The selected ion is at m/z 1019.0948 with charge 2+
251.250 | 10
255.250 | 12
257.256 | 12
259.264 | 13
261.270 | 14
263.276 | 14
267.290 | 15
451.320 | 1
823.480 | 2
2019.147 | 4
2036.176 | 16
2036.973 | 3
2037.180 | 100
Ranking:
- (tmtpro)-IDANGILNVSAVDK(tmtpro) | 0.60
Marked peaks:
- y1, 451.320
- y5, 823.480
- p, 2037.180

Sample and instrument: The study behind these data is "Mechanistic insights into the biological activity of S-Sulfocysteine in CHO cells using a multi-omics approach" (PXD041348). The sample was taken from Cricetulus griseus. Digestion protease: trypsin. Acquisition was done on timsTOF Pro.